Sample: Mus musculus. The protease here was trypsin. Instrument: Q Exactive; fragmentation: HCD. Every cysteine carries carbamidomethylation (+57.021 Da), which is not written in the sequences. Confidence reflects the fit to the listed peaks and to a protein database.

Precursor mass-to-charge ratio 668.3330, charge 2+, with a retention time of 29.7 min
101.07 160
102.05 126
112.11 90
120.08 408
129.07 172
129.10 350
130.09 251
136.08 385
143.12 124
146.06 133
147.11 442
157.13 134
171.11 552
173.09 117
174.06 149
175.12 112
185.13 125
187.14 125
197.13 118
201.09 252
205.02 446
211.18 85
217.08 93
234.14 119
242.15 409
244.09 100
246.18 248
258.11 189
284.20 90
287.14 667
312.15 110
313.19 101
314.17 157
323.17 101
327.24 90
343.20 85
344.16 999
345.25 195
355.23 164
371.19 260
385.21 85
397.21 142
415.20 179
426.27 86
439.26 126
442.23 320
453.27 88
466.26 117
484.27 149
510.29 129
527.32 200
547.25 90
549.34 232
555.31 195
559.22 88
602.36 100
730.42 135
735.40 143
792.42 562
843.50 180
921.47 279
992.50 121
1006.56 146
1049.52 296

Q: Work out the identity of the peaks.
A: y1 +K 147.11; y2 +V 246.18; y3 +V 345.25; y5 +GF 549.34; y7 +GE 735.40; y8 +G 792.42; y9 +E 921.47; y10 +A 992.50; y11 +G 1049.52; b1 +(ac)-M 174.06; b2 +L 287.14; b3 +G 344.16; b4 +A 415.20; y1-H2O 129.10; y1-NH3 130.09; y3-H2O 327.24; a1 146.06; internal GA-CO 101.07; internal GA 129.07; internal LG-CO 143.12; internal LG 171.11; internal AE-CO 173.09; internal AE 201.09; internal LGA 242.15; internal EGG 244.09; internal GAE 258.11; internal LGAE 371.19; E immonium 102.05; F immonium 120.08

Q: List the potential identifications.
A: (ac)-MLGAEGGEGFVVK - very strong

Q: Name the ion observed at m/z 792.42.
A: The m/z 792.42 peak is y8, meaning the last 8 residues (GGEGFVVK), charge 1+.